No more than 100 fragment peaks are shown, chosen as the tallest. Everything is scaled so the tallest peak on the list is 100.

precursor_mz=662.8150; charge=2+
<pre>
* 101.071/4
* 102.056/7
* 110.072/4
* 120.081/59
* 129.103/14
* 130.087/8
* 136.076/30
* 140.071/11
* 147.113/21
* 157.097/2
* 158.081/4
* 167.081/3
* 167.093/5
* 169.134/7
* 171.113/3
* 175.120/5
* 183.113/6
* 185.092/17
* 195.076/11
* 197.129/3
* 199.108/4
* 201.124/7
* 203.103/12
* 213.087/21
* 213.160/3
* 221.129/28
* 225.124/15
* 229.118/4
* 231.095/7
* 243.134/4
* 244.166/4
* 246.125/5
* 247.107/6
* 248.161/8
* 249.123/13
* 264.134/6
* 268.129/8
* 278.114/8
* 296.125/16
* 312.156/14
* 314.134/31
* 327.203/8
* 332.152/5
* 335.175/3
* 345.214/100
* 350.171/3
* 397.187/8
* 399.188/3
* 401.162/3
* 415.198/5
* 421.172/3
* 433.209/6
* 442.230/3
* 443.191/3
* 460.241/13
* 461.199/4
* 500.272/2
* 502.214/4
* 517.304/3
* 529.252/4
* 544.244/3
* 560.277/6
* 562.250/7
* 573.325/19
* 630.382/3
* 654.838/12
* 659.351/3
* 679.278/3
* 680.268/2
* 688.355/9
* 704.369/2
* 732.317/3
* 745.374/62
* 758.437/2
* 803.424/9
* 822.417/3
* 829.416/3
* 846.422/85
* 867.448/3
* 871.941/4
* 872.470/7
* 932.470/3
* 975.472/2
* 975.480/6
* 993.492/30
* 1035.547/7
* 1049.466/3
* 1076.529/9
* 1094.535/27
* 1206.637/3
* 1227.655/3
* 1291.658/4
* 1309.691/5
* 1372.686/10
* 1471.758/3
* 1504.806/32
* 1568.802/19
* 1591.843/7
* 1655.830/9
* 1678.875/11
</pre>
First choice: ETTFTGDIDPTK (0.99)
Modified residues: none
Formula: C57H89N13O23
Error: -3.0 ppm
Share of listed intensity explained: 59%
Bond coverage: 10 of 11
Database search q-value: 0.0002
Measured neutral mass: 1323.615 Da
Order not shown by the fragments: E1-T2
Identified fragments:
a1: 102.056
imm. F: 120.081
y1-H2O: 129.103
y1-NH3: 130.087
y1: 147.113
int. PT-CO: 171.113
int. PT: 199.108
int. DI-CO: 201.124
a2: 203.103
b2-H2O: 213.087
int. TF-CO: 221.129
int. DI: 229.118
b2: 231.095
y2: 248.161
int. TF: 249.123
b3-H2O: 314.134
y3-H2O: 327.203
y3: 345.214
int. TTF: 350.171
y8-NH3²⁺: 415.198
int. FTGD: 421.172
y4-H2O: 442.230
y4: 460.241
b4-H2O: 461.199
b5-H2O: 562.250
y5: 573.325
y6: 688.355
y7: 745.374
y8: 846.422
y9-H2O: 975.480
y9: 993.492
y10-H2O: 1076.529
y10: 1094.535

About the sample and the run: The sample comes from Trypanosoma brucei. The sample: material: cells; time: bloodstream form. Digested with trypsin. The experiment used Q Exactive as its mass spectrometer. Fragment m/z values are singly charged equivalents where a charge could be assigned, and as recorded otherwise.